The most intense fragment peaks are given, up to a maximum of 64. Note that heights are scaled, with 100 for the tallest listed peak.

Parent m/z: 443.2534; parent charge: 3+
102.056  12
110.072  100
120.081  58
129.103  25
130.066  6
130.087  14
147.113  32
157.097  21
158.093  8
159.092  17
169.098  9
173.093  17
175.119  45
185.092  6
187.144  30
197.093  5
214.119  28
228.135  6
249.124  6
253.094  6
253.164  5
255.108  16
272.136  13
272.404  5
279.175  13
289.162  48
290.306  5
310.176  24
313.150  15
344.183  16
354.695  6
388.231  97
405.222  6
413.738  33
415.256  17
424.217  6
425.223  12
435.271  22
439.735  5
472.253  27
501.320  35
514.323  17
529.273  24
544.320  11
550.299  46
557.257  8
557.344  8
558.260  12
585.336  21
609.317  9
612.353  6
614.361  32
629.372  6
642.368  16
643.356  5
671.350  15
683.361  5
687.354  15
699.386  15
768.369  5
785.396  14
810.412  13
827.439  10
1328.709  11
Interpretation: LRDSLNQLVNR
Match probability: 0.99
Modified residues: none; Formula: C55H98N20O18; Monoisotopic mass: 1326.7368 Da; Error: +1.2 ppm; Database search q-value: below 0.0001; Source protein: Surfactin synthase subunit 2 (srfAB, Q04747); Order not shown by the fragments: L1-S4
What each peak is: 175.119 = y1 | 289.162 = y2 | 388.231 = y3 | 501.320 = y4 | 629.372 = y5 | 472.253 = b4 | 585.336 = b5 | 699.386 = b6 | 827.439 = b7 | 158.093 = y1-NH3 | 272.136 = y2-NH3 | 612.353 = y5-NH3 | 253.164 = b2-NH3 | 810.412 = b7-NH3 | 405.222 = b7-H2O 2+ | 557.344 = a5

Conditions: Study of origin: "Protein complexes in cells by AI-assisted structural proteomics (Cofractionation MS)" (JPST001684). The specimen is from Bacillus subtilis subsp. subtilis str. 168. Proteolysis was carried out with trypsin. The instrument in this experiment was Q Exactive.